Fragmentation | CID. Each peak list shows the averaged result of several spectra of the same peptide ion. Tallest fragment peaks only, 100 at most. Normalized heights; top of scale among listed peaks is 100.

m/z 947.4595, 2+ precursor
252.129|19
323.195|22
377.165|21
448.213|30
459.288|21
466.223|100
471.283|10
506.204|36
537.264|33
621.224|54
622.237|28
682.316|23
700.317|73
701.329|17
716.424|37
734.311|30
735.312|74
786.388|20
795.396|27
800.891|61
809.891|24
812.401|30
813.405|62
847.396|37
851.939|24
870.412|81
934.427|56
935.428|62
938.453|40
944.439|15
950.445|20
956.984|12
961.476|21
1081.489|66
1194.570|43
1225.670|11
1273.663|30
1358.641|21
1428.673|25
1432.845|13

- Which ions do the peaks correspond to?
  377.165 = y3; 506.204 = y4; 621.224 = y5; 734.311 = y6; 847.396 = y7; 934.427 = y8; 1081.489 = y9; 1194.570 = y10; 1428.673 = y12; 870.412 = y15 2+; 252.129 = b3; 466.223 = b5; 537.264 = b6; 700.317 = b7; 813.405 = b8; 1273.663 = b12; 448.213 = b5-H2O; 682.316 = b7-H2O; 795.396 = b8-H2O; 938.453 = precursor-H2O 2+; 622.237 = y5 isotope; 701.329 = b7 isotope; 935.428 = y8 isotope

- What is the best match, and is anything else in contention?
  PGPVDAYLFSLIDEDDK (prob. 99%)

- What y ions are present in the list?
  y3, y4, y5, y6, y7, y8, y9, y10, y12 and y15.